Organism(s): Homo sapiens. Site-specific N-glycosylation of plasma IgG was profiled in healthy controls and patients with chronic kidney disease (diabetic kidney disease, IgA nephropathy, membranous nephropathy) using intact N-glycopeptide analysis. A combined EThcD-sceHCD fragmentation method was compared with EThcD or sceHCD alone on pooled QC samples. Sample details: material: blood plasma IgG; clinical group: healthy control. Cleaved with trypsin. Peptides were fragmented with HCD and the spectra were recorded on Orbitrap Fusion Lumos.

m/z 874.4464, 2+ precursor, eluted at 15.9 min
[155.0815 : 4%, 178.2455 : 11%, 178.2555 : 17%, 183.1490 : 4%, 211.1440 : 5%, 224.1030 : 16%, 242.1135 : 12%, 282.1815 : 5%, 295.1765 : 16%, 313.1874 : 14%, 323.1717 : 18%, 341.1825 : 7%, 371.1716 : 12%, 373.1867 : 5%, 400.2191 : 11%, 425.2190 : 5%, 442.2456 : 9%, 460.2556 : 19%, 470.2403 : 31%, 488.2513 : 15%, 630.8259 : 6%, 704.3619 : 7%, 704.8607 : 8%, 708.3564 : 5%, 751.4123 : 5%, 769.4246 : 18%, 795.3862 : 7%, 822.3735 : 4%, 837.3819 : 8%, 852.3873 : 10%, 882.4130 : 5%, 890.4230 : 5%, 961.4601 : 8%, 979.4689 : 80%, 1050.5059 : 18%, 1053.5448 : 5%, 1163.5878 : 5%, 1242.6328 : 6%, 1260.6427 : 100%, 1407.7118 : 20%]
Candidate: GPSVFPLAPSSKSTSGGTA - 99%
Theoretical neutral mass: 1746.8788 Da
Precursor mass error: -0.3 ppm
Cleavages seen: 10 of 18
Observed mass: 1746.878 Da
Residues the ladder does not order: G1-P2, K12-A19
Fragment ions:
b(2)+: 155.0815
PL-CO internal: 183.1490
PL internal: 211.1440
b(3)-H2O+: 224.1030
b(3)+: 242.1135
PLA internal: 282.1815
a(4)+: 313.1874
b(4)-H2O+: 323.1717
b(4)+: 341.1825
PSSK internal: 400.2191
a(5)+: 460.2556
b(5)-H2O+: 470.2403
b(5)+: 488.2513
y(14)++: 630.8259
y(15)++: 704.3619
y(15)++ M+1: 704.8607
y(8)+: 708.3564
b(8)-H2O+: 751.4123
b(8)+: 769.4246
y(9)+: 795.3862
y(10)+: 882.4130
y(11)-H2O+: 961.4601
y(11)+: 979.4689
y(12)+: 1050.5059
y(13)+: 1163.5878
y(14)-H2O+: 1242.6328
y(14)+: 1260.6427
y(15)+: 1407.7118